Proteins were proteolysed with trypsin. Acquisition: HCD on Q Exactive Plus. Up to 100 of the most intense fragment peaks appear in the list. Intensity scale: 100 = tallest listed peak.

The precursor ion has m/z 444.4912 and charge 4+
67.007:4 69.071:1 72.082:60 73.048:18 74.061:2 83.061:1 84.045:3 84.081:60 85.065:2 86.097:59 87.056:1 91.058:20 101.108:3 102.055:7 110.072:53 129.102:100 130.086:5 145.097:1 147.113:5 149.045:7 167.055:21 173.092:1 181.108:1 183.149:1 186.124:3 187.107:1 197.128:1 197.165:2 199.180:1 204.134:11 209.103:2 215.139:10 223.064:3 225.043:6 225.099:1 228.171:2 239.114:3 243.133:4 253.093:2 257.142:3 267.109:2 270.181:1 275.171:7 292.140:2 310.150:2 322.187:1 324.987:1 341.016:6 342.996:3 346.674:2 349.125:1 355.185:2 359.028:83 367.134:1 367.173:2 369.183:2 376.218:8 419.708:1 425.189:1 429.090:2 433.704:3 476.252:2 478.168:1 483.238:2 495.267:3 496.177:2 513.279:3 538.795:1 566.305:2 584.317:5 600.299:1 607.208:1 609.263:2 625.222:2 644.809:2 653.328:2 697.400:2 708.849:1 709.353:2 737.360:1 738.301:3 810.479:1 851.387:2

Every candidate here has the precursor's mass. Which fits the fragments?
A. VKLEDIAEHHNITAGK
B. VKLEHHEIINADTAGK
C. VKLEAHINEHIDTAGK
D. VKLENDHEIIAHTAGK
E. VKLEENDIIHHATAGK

D, sequence VKLENDHEIIAHTAGK. b and y ions matched to peaks: 7 for A, 7 for B, 7 for C, 14 for D and 8 for E.

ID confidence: high, 99%
Ion assignments: [(129.102, "y1-H2O"), (84.081, "Imm-K-NH3"), (72.082, "Imm-V"), (86.097, "Imm-L/I"), (110.072, "Imm-H"), (204.134, "y2"), (376.218, "y4"), (275.171, "y3"), (102.055, "Imm-E"), (147.113, "y1"), (130.086, "y1-NH3"), (584.317, "y6"), (101.108, "Imm-K"), (513.279, "y5"), (186.124, "y2-H2O"), (257.142, "y5^2"), (84.045, "Imm-E-H2O"), (495.267, "y5-H2O"), (496.177, "ENDH internal"), (697.400, "y7"), (709.353, "y13-H2O^2 M+1"), (228.171, "b2"), (310.150, "AHT internal"), (74.061, "y1^2"), (483.238, "b8^2"), (653.328, "y12^2"), (566.305, "y6-H2O"), (292.140, "AHT-H2O internal"), (644.809, "y12-NH3^2"), (367.173, "HTAG internal"), (538.795, "y10^2"), (810.479, "y8"), (322.187, "IAH internal"), (708.849, "y13-H2O^2"), (87.056, "Imm-N"), (187.107, "y2-NH3"), (367.134, "NDH internal")]